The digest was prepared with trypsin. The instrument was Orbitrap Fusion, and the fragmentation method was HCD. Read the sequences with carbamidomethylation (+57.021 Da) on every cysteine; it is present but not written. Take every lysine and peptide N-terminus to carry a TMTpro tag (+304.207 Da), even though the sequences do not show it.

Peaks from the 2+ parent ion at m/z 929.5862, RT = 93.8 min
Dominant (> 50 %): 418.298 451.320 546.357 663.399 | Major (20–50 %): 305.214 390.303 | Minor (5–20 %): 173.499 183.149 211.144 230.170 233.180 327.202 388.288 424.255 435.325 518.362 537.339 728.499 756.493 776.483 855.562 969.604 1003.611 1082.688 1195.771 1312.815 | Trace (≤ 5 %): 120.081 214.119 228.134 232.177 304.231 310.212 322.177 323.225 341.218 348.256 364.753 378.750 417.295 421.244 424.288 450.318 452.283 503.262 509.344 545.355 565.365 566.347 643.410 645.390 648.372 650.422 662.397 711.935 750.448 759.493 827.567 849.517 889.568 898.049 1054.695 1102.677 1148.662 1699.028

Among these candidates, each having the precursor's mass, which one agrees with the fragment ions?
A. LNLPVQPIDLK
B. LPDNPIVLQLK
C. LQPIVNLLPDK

Answer: C, LQPIVNLLPDK. Matched b and y ions per candidate: 4 for A, 3 for B and 16 for C.

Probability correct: 0.99
Peaks accounted for: {"y3+": 663.399, "b2+": 546.357, "b1+": 418.298, "y1+": 451.320, "whole tag": 305.214, "a1+": 390.303, "y4+": 776.483, "b6+": 969.604, "b4+": 756.493, "b7+": 1082.688, "b5+": 855.562, "internal-PIVNL": 537.339, "a2+": 518.362, "b8+": 1195.771, "a4+": 728.499, "internal-PIVN": 424.255, "internal-IVN": 327.202, "y9+": 1312.815, "internal-PI-CO": 183.149, "y6+": 1003.611, "internal-PI": 211.144, "y5+": 889.568, "b3+": 643.410, "internal-PIV": 310.212, "internal-VN": 214.119, "internal-NLL": 341.218, "y2+": 566.347, "a7+": 1054.695, "y7+": 1102.677, "internal-PIVNLL": 650.422, "y3-H2O+": 645.390, "y10-H2O++": 711.935, "a5+": 827.567, "internal-NL": 228.134}